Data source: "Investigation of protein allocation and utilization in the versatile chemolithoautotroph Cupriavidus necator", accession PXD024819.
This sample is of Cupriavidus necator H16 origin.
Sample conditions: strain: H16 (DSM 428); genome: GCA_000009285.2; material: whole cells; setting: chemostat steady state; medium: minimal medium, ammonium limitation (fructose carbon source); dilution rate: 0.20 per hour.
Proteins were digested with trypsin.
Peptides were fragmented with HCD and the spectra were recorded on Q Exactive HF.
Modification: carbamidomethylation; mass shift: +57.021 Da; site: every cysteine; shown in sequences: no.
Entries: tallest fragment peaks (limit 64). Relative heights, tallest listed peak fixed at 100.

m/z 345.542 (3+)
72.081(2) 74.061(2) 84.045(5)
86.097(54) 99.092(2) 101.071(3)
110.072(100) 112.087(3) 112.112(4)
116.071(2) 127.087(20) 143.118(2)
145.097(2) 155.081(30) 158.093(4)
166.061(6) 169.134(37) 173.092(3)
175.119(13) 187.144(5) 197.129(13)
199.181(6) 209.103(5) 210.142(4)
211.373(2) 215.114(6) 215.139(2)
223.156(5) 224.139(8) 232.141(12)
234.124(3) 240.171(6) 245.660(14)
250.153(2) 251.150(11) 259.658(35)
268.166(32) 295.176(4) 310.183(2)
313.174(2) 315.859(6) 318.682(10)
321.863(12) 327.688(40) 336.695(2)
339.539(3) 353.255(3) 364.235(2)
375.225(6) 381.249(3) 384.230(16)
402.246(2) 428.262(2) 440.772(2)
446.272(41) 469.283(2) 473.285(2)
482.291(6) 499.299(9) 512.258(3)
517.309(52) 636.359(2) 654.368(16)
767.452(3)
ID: [Delta:H(2)C(2)]-AGIIHATIGR
Assignment confidence: 85%
PTMs: an acetaldehyde adduct on the N-terminus
Calculated mass: 1033.6033 Da
Explained intensity: 81%
Bond coverage: 8 of 9
From protein: Large ribosomal subunit protein uL1 (rplA, Q0K603)
Taxon: Cupriavidus necator
Stretches of unproven order: T7-I8
Ion assignments:
72.081(2) [?] 74.061(2) [T immonium] 84.045(5) [?]
86.097(54) [L/I immonium] 99.092(2) [?] 101.071(3) [?]
110.072(100) [H immonium] 112.087(3) [R-NH3 immonium] 112.112(4) [?]
116.071(2) [?] 127.087(20) [a2] 143.118(2) [?]
145.097(2) [int(AT-CO)] 155.081(30) [b2] 158.093(4) [y1-NH3]
166.061(6) [?] 169.134(37) [?] 173.092(3) [int(AT)]
175.119(13) [y1] 187.144(5) [int(TI-CO)] 197.129(13) [int(TI-H2O)]
199.181(6) [?] 209.103(5) [int(HA)] 210.142(4) [?]
211.373(2) [?] 215.114(6) [y2-NH3] 215.139(2) [int(TI)]
223.156(5) [int(IH-CO)] 224.139(8) [?] 232.141(12) [y2]
234.124(3) [?] 240.171(6) [a3] 245.660(14) [?]
250.153(2) [b3-H2O] 251.150(11) [int(IH)] 259.658(35) [b5++]
268.166(32) [b3] 295.176(4) [b6++] 310.183(2) [?]
313.174(2) [?] 315.859(6) [?] 318.682(10) [y6-H2O++]
321.863(12) [?] 327.688(40) [y6++] 336.695(2) [b7-H2O++]
339.539(3) [precursor-H2O+++] 353.255(3) [a4] 364.235(2) [int(IIH)]
375.225(6) [y7-H2O++] 381.249(3) [b4] 384.230(16) [y7++]
402.246(2) [b8++] 428.262(2) [y4-H2O] 440.772(2) [y8++]
446.272(41) [y4] 469.283(2) [y9++] 473.285(2) [?]
482.291(6) [?] 499.299(9) [y5-H2O] 512.258(3) [?]
517.309(52) [y5] 636.359(2) [y6-H2O] 654.368(16) [y6]
767.452(3) [y7]